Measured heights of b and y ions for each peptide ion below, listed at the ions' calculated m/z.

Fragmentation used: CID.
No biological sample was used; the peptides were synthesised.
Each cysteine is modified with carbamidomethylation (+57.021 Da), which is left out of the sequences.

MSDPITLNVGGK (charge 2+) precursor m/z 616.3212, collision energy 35
(204.13, 1) <y(2)>
(219.08, 6) <b(2)>
(261.16, 6) <y(3)>
(294.18, 1) <y(6) 2+>
(334.11, 23) <b(3)>
(344.70, 1) <y(7) 2+>
(360.22, 5) <y(4)>
(401.25, 2) <y(8) 2+>
(431.16, 3) <b(4)>
(449.77, 42) <y(9) 2+>
(474.27, 21) <y(5)>
(507.28, 48) <y(10) 2+>
(544.24, 15) <b(5)>
(550.80, 3) <y(11) 2+>
(587.35, 21) <y(6)>
(645.29, 7) <b(6)>
(688.40, 46) <y(7)>
(758.38, 12) <b(7)>
(801.48, 11) <y(8)>
(872.42, 2) <b(8)>
(898.54, 100) <y(9)>
(971.49, 7) <b(9)>
(1013.56, 31) <y(10)>
(1028.51, 3) <b(10)>
(1085.53, 1) <b(11)>
(1100.59, 16) <y(11)>

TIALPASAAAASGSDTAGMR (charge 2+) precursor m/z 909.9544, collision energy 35
(286.18, 9) <b(3)>
(306.16, 1) <y(2)>
(363.18, 6) <y(3)>
(399.26, 10) <b(4)>
(434.22, 3) <y(4)>
(496.31, 1) <b(5)>
(512.23, 1) <y(11) 2+>
(535.27, 9) <y(5)>
(567.35, 4) <b(6)>
(583.27, 1) <y(13) 2+>
(650.29, 14) <y(6)>
(654.38, 3) <b(7)>
(662.30, 2) <y(15) 2+>
(710.83, 54) <y(16) 2+>
(725.42, 10) <b(8)>
(737.32, 20) <y(7)>
(767.37, 23) <y(17) 2+>
(794.35, 66) <y(8)>
(796.46, 11) <b(9)>
(802.89, 8) <y(18) 2+>
(859.43, 2) <y(19) 2+>
(867.49, 15) <b(10)>
(881.38, 69) <y(9)>
(938.53, 11) <b(11)>
(952.42, 49) <y(10)>
(1023.45, 38) <y(11)>
(1025.56, 17) <b(12)>
(1082.58, 4) <b(13)>
(1094.49, 37) <y(12)>
(1165.53, 18) <y(13)>
(1169.62, 5) <b(14)>
(1252.56, 14) <y(14)>
(1284.64, 4) <b(15)>
(1323.60, 4) <y(15)>
(1385.69, 4) <b(16)>
(1420.65, 100) <y(16)>
(1456.73, 8) <b(17)>
(1513.75, 1) <b(18)>
(1533.73, 2) <y(17)>
(1604.77, 2) <y(18)>
(1644.79, 5) <b(19)>

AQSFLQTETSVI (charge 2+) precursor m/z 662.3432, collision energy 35
(200.10, 4) <b(2)>
(231.17, 7) <y(2)>
(287.14, 2) <b(3)>
(318.20, 5) <y(3)>
(419.25, 18) <y(4)>
(434.20, 19) <b(4)>
(547.29, 45) <b(5)>
(548.29, 30) <y(5)>
(649.34, 100) <y(6)>
(675.35, 65) <b(6)>
(776.39, 19) <b(7)>
(777.40, 31) <y(7)>
(890.48, 21) <y(8)>
(905.44, 22) <b(8)>
(1006.48, 17) <b(9)>
(1037.55, 2) <y(9)>
(1093.52, 29) <b(10)>
(1124.58, 2) <y(10)>
(1192.58, 18) <b(11)>

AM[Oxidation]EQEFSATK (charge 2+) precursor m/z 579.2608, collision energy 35
(219.08, 14) <b(2)>
(248.16, 7) <y(2)>
(277.15, 2) <y(5) 2+>
(319.20, 8) <y(3)>
(348.12, 9) <b(3)>
(405.70, 2) <y(7) 2+>
(406.23, 27) <y(4)>
(470.22, 2) <y(8) 2+>
(476.18, 8) <b(4)>
(543.74, 25) <y(9) 2+>
(553.30, 25) <y(5)>
(605.22, 9) <b(5)>
(682.34, 24) <y(6)>
(752.29, 11) <b(6)>
(810.40, 28) <y(7)>
(839.32, 5) <b(7)>
(910.36, 6) <b(8)>
(939.44, 100) <y(8)>
(1011.41, 7) <b(9)>
(1086.48, 1) <y(9)>

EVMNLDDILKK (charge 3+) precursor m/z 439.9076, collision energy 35
(138.11, 1) <y(2) 2+>
(147.11, 1) <y(1)>
(194.65, 1) <y(3) 2+>
(229.12, 2) <b(2)>
(251.19, 1) <y(4) 2+>
(275.21, 1) <y(2)>
(308.71, 4) <y(5) 2+>
(360.16, 1) <b(3)>
(366.22, 32) <y(6) 2+>
(388.29, 2) <y(3)>
(422.76, 53) <y(7) 2+>
(474.20, 1) <b(4)>
(479.78, 84) <y(8) 2+>
(501.38, 3) <y(4)>
(545.30, 100) <y(9) 2+>
(587.29, 1) <b(5)>
(616.40, 1) <y(5)>
(702.31, 1) <b(6)>
(731.43, 1) <y(6)>
(844.51, 1) <y(7)>
(958.56, 1) <y(8)>
(1043.51, 1) <b(9)>

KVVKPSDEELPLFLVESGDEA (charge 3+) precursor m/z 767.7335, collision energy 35
(219.10, 1) <y(2)>
(228.17, 1) <b(2)>
(320.21, 1) <b(6) 2+>
(327.24, 7) <b(3)>
(334.12, 2) <y(3)>
(391.15, 2) <y(4)>
(442.25, 3) <b(8) 2+>
(455.33, 5) <b(4)>
(478.18, 11) <y(5)>
(506.77, 7) <b(9) 2+>
(552.39, 2) <b(5)>
(563.31, 30) <b(10) 2+>
(607.22, 26) <y(6)>
(611.84, 5) <b(11) 2+>
(639.42, 5) <b(6)>
(668.38, 36) <b(12) 2+>
(706.29, 39) <y(7)>
(741.91, 77) <b(13) 2+>
(754.45, 9) <b(7)>
(798.46, 100) <b(14) 2+>
(819.37, 26) <y(8)>
(847.99, 92) <b(15) 2+>
(883.49, 2) <b(8)>
(912.51, 46) <b(16) 2+>
(956.03, 18) <b(17) 2+>
(966.44, 13) <y(9)>
(984.54, 7) <b(18) 2+>
(987.98, 3) <y(18) 2+>
(1012.53, 3) <b(9)>
(1037.52, 10) <y(19) 2+>
(1042.05, 27) <b(19) 2+>
(1079.53, 4) <y(10)>
(1087.05, 5) <y(20) 2+>
(1106.57, 12) <b(20) 2+>
(1125.61, 5) <b(10)>
(1176.58, 29) <y(11)>
(1222.67, 1) <b(11)>
(1289.66, 3) <y(12)>
(1335.75, 1) <b(12)>
(1418.70, 1) <y(13)>
(1547.75, 1) <y(14)>
(1846.86, 1) <y(17)>

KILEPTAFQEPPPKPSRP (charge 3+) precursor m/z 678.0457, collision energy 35
(242.19, 2) <b(2)>
(272.17, 1) <y(2)>
(291.19, 1) <b(5) 2+>
(292.68, 1) <y(5) 2+>
(341.21, 7) <y(6) 2+>
(355.27, 3) <b(3)>
(359.20, 4) <y(3)>
(377.23, 1) <b(7) 2+>
(389.73, 23) <y(7) 2+>
(438.26, 57) <y(8) 2+>
(450.76, 1) <b(8) 2+>
(456.26, 19) <y(4)>
(484.31, 11) <b(4)>
(502.78, 5) <y(9) 2+>
(514.79, 1) <b(9) 2+>
(566.81, 6) <y(10) 2+>
(579.31, 5) <b(10) 2+>
(581.37, 12) <b(5)>
(584.35, 6) <y(5)>
(627.84, 13) <b(11) 2+>
(640.34, 17) <y(11) 2+>
(681.40, 6) <y(6)>
(682.41, 3) <b(6)>
(724.89, 2) <b(13) 2+>
(726.39, 4) <y(13) 2+>
(753.45, 8) <b(7)>
(774.91, 100) <y(14) 2+>
(778.46, 18) <y(7)>
(837.47, 4) <b(15) 2+>
(839.43, 24) <y(15) 2+>
(875.51, 34) <y(8)>
(880.98, 3) <b(16) 2+>
(895.98, 37) <y(16) 2+>
(900.52, 9) <b(8)>
(952.52, 42) <y(17) 2+>
(1004.55, 3) <y(9)>
(1028.58, 4) <b(9)>
(1132.61, 1) <y(10)>
(1157.62, 30) <b(10)>
(1254.67, 1) <b(11)>
(1279.68, 1) <y(11)>
(1351.73, 1) <b(12)>
(1448.78, 1) <b(13)>
(1451.76, 1) <y(13)>
(1548.82, 1) <y(14)>

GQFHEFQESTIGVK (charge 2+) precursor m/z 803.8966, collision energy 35
(246.18, 2) <y(2)>
(303.20, 15) <y(3)>
(333.16, 1) <b(3)>
(367.21, 1) <y(7) 2+>
(416.29, 7) <y(4)>
(431.24, 4) <y(8) 2+>
(437.70, 1) <b(7) 2+>
(470.21, 17) <b(4)>
(502.22, 4) <b(8) 2+>
(517.33, 7) <y(5)>
(569.29, 4) <y(10) 2+>
(596.26, 1) <b(10) 2+>
(599.26, 42) <b(5)>
(604.37, 24) <y(6)>
(637.82, 85) <y(11) 2+>
(652.80, 3) <b(11) 2+>
(681.31, 7) <b(12) 2+>
(711.36, 100) <y(12) 2+>
(730.84, 8) <b(13) 2+>
(733.41, 22) <y(7)>
(746.33, 26) <b(6)>
(775.39, 7) <y(13) 2+>
(861.47, 23) <y(8)>
(874.38, 15) <b(7)>
(1003.43, 22) <b(8)>
(1008.54, 83) <y(9)>
(1090.46, 7) <b(9)>
(1137.58, 73) <y(10)>
(1191.51, 7) <b(10)>
(1274.64, 21) <y(11)>
(1304.59, 16) <b(11)>
(1361.61, 10) <b(12)>
(1421.71, 8) <y(12)>
(1460.68, 12) <b(13)>
(1549.76, 1) <y(13)>

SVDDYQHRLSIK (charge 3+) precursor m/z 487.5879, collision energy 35
(147.11, 1) <y(1)>
(187.11, 6) <b(2)>
(260.20, 1) <y(2)>
(302.13, 1) <b(3)>
(308.71, 1) <y(5) 2+>
(347.23, 1) <y(3)>
(377.24, 1) <y(6) 2+>
(417.16, 1) <b(4)>
(423.17, 1) <b(7) 2+>
(441.27, 1) <y(7) 2+>
(460.31, 1) <y(4)>
(501.23, 1) <b(8) 2+>
(522.80, 5) <y(8) 2+>
(557.77, 1) <b(9) 2+>
(580.22, 5) <b(5)>
(580.31, 5) <y(9) 2+>
(601.28, 1) <b(10) 2+>
(616.41, 1) <y(5)>
(637.83, 100) <y(10) 2+>
(657.83, 1) <b(11) 2+>
(687.36, 1) <y(11) 2+>
(708.28, 1) <b(6)>
(753.47, 1) <y(6)>
(845.34, 1) <b(7)>

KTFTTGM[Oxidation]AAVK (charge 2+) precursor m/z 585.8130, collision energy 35
(230.15, 9) <b(2)>
(246.18, 8) <y(2)>
(290.16, 1) <b(5) 2+>
(317.22, 5) <y(3)>
(347.18, 1) <y(7) 2+>
(377.22, 6) <b(3)>
(388.26, 5) <y(4)>
(392.19, 1) <b(7) 2+>
(397.71, 1) <y(8) 2+>
(427.71, 3) <b(8) 2+>
(463.23, 3) <b(9) 2+>
(471.24, 4) <y(9) 2+>
(478.27, 6) <b(4)>
(512.76, 13) <b(10) 2+>
(521.77, 2) <y(10) 2+>
(535.29, 7) <y(5)>
(579.31, 3) <b(5)>
(592.31, 10) <y(6)>
(636.34, 1) <b(6)>
(693.36, 24) <y(7)>
(783.37, 3) <b(7)>
(794.41, 36) <y(8)>
(854.41, 4) <b(8)>
(925.44, 17) <b(9)>
(941.48, 74) <y(9)>
(1024.51, 42) <b(10)>
(1042.52, 100) <y(10)>

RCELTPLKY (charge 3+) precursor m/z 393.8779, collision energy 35
(159.07, 1) <b(2) 2+>
(182.08, 12) <y(1)>
(212.13, 1) <y(3) 2+>
(223.59, 1) <b(3) 2+>
(260.66, 83) <y(4) 2+>
(280.14, 6) <b(4) 2+>
(310.18, 1) <y(2)>
(311.18, 15) <y(5) 2+>
(317.14, 13) <b(2)>
(330.66, 88) <b(5) 2+>
(367.73, 1) <y(6) 2+>
(379.19, 19) <b(6) 2+>
(423.26, 2) <y(3)>
(432.25, 1) <y(7) 2+>
(435.73, 37) <b(7) 2+>
(446.18, 6) <b(3)>
(499.78, 16) <b(8) 2+>
(512.26, 1) <y(8) 2+>
(520.31, 100) <y(4)>
(559.27, 15) <b(4)>
(621.36, 9) <y(5)>
(660.31, 38) <b(5)>
(734.44, 1) <y(6)>
(870.45, 1) <b(7)>

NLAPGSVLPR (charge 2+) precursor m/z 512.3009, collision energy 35
(175.12, 1) <y(1)>
(228.13, 28) <b(2)>
(272.17, 3) <y(2)>
(286.18, 1) <y(5) 2+>
(299.17, 41) <b(3)>
(363.22, 7) <y(7) 2+>
(385.26, 2) <y(3)>
(396.22, 1) <b(4)>
(398.74, 12) <y(8) 2+>
(453.25, 1) <b(5)>
(455.28, 1) <y(9) 2+>
(484.32, 1) <y(4)>
(540.28, 1) <b(6)>
(571.36, 1) <y(5)>
(628.38, 1) <y(6)>
(639.35, 1) <b(7)>
(725.43, 100) <y(7)>
(752.43, 2) <b(8)>
(796.47, 23) <y(8)>
(849.48, 1) <b(9)>
(909.55, 1) <y(9)>

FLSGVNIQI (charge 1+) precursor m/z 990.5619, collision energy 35
(348.19, 1) <b(3)>
(373.24, 2) <y(3)>
(405.21, 1) <b(4)>
(487.29, 11) <y(4)>
(504.28, 8) <b(5)>
(586.36, 2) <y(5)>
(618.32, 19) <b(6)>
(643.38, 3) <y(6)>
(730.41, 19) <y(7)>
(731.41, 100) <b(7)>
(843.49, 3) <y(8)>
(859.47, 48) <b(8)>